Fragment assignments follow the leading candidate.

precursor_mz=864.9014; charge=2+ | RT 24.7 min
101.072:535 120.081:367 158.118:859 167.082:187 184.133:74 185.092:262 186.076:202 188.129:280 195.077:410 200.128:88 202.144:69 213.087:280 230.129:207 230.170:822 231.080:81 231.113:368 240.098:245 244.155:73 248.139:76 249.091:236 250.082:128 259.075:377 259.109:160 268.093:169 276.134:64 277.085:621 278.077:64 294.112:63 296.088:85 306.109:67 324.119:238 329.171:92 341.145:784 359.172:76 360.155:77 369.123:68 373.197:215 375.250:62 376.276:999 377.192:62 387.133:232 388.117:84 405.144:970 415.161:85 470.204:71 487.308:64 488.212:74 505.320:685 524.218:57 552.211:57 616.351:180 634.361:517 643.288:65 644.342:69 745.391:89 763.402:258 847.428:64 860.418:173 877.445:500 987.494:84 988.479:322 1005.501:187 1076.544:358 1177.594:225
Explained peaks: y1 +K(+229.16) = 376.276; y2 +E = 505.320; y3 +E = 634.361; y4 +E = 763.402; y5 +N = 877.445; y6 +Q = 1005.501; y7 +A = 1076.544; y8 +T = 1177.594; b2 +M(+15.99)E = 277.085; b3 +Q = 405.144; b4 +F = 552.211; y2-H2O = 487.308; y3-H2O = 616.351; y4-H2O = 745.391; y5-NH3 = 860.418; y6-H2O = 987.494; y6-NH3 = 988.479; b2-CH4SO = 213.087; b2-H2O = 259.075; b3-CH4SO = 341.145; b3-H2O = 387.133; b3-NH3 = 388.117; b4-CH4SO = 488.212; a2 = 249.091; a4 = 524.218; internal QF-CO = 248.139; internal QF = 276.134; imm Q = 101.072; imm F = 120.081; tag ion = 230.170
Leading candidate: M(+15.99)EQFTAQNEEEK(+229.16) (0.99)
Mods: oxidation on M1 and a TMT 6/10/11-plex tag on K12
Calculated monoisotopic mass: 1727.7875 Da
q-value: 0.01
Source protein: Synaptopodin-2 (Synpo2, Q91YE8)
Organism: Mus musculus
Neutral mass: 1727.788 Da
Residues whose order the peaks leave open: M1-E2

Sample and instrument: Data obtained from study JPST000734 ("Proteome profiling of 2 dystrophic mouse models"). Organism(s): Mus musculus. Sample details: strain: C57BL/6 background; material: tibialis anterior muscle; health: mixed: healthy and Duchenne muscular dystrophy models; time: 16 weeks of age; multiplexed genotypes: wild type, mdx, mdx52 (3 mice each); fraction: IEF fraction 25. Proteolysis: trypsin. The instrument in this experiment was Q Exactive; ions were fragmented by HCD.